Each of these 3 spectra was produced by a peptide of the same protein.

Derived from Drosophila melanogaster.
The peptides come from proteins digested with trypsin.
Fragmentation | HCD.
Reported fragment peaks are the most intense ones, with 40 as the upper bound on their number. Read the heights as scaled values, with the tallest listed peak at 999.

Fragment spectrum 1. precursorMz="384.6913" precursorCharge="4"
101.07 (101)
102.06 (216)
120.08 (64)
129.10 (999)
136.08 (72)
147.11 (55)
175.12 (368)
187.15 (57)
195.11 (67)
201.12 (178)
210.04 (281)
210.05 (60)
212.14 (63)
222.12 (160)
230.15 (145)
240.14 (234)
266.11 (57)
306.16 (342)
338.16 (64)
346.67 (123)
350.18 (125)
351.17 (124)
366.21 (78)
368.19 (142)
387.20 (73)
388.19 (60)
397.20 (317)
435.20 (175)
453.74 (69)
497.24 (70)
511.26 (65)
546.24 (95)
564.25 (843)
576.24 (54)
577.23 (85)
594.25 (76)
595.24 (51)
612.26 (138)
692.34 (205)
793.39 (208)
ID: EKQEDITKEEMR
Confidence: near certain, 99%
Annotation: y4 = 564.25; y1 = 175.12; y2 = 306.16; y6^2 = 397.20; b2-H2O = 240.14; a1 = 102.06; y6 = 793.39; y5 = 692.34; y3 = 435.20; a2 = 230.15; b3-H2O = 368.19; b5-H2O = 612.26; y5^2 = 346.67; imm Q = 101.07; y4-H2O = 546.24; b4-H2O = 497.24; y7^2 = 453.74; y8^2 = 511.26; y5-NH3^2 = 338.16; y6-H2O^2 = 388.19

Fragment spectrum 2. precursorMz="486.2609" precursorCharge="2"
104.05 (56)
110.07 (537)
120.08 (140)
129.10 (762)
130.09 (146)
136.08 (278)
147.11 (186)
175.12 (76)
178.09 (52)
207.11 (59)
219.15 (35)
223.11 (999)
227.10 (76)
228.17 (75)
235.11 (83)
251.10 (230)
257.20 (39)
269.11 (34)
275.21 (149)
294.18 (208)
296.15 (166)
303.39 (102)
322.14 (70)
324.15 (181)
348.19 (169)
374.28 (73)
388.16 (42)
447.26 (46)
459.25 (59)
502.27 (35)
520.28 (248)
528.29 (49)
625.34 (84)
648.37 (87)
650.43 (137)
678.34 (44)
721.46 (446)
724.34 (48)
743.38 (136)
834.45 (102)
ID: HWKPEFK
Confidence: near certain, 99%
Annotation: y1-H2O = 129.10; imm H = 110.07; y4 = 520.28; y2 = 294.18; y1 = 147.11; b2 = 324.15; a2 = 296.15; y1-NH3 = 130.09; imm F = 120.08; y6 = 834.45; y5 = 648.37; b5 = 678.34; y4-H2O = 502.27
Likely interfering peptide: SYAYLVKK (2+), giving b2 = 251.10; y2 = 275.21; b3 = 322.14; y3 = 374.28; y5 = 650.43; y6 = 721.46

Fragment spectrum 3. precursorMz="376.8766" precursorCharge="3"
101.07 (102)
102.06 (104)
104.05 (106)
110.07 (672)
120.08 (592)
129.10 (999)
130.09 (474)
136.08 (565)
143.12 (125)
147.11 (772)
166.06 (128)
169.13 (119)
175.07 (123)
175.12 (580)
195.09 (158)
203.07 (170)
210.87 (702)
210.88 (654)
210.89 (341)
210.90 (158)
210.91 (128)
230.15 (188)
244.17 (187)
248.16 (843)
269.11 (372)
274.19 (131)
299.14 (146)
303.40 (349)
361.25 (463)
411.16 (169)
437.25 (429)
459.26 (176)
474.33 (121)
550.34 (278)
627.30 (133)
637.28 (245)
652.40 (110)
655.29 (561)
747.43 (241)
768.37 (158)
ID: LMHGSEIITK
Confidence: near certain, 99%
Annotation: y1-H2O = 129.10; y2 = 248.16; y1 = 147.11; imm H = 110.07; b6 = 655.29; y1-NH3 = 130.09; y3 = 361.25; b6-H2O = 637.28; y7 = 747.43; y2-H2O = 230.15; int(HGSE) = 411.16; b7 = 768.37; a6 = 627.30; y4 = 474.33; imm M = 104.05; imm E = 102.06

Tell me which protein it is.
Large ribosomal subunit protein mL45 (mRpL45, Q9VCX3).

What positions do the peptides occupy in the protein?
HWKPEFK (54-60), EKQEDITKEEMR (77-88), LMHGSEIITK (262-271).

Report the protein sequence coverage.
The protein has 361 residues and they cover 29 of them (8%).